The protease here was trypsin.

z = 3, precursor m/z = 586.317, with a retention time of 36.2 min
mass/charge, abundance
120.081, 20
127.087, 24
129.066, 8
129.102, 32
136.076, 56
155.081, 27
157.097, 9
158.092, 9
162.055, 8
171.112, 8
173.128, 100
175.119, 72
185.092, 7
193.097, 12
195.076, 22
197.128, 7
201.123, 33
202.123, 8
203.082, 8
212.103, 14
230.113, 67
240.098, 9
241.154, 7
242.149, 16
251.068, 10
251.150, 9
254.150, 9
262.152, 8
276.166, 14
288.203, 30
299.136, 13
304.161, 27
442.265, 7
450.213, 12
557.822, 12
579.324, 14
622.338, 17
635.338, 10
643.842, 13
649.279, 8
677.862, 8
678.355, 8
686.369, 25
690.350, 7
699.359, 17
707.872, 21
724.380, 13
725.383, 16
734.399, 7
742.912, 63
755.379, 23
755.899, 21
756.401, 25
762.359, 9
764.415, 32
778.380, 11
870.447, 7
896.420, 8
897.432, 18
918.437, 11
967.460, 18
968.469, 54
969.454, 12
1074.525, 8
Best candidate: TQLQEQGK(carb)VLREER (35%)
Measured neutral mass: 1755.929 Da
Ion assignments:
| m/z | ion |
|---|---|
| 158.092 | y1-NH3+ |
| 175.119 | y1+ |
| 212.103 | b2-H2O+ |
| 230.113 | b2+ |
| 304.161 | y2+ |
| 579.324 | y9++ |
| 643.842 | y10++ |
| 699.359 | y11-NH3++ |
| 707.872 | y11++ |
| 755.899 | y12-NH3++ |
| 756.401 | y12-NH3++ 13C |
| 764.415 | y12++ |